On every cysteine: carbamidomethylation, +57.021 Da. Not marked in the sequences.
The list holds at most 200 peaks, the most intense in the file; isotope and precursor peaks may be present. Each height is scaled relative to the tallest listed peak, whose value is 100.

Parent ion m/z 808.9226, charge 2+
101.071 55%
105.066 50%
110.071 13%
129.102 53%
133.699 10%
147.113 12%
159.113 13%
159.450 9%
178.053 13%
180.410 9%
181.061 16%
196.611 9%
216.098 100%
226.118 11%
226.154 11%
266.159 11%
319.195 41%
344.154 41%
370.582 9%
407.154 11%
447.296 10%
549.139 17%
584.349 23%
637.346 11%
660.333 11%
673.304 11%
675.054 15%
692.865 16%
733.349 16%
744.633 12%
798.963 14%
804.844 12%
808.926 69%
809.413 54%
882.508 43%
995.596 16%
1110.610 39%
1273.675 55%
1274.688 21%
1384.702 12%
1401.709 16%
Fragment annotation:
ion	m/z
y1 +K	147.113
y3 +AT	319.195
y4 +K	447.296
y5 +H	584.349
y8 +NAL	882.508
y9 +L	995.596
y10 +D	1110.610
y11 +Y	1273.675
y11 2+	637.346
b2 +SQ	216.098
b3 +Q	344.154
y1-H2O	129.102
y12-NH3	1384.702
y12-NH3 2+	692.865
internal HK	266.159
internal QYD	407.154
Imm-Q	101.071
Imm-H	110.071
y11 isotope	1274.688
ID: SQQYDLNALHKATK
Probability: 99%
Modifications: none
Molecular formula: C70H113N21O23
Calculated monoisotopic mass: 1615.8318 Da
Bond coverage: 9 of 13

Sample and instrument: The origin of the sample is Homo sapiens. Recorded for this sample: material: ejaculated spermatozoa. The digestion used trypsin. The peptide ions were fragmented by HCD.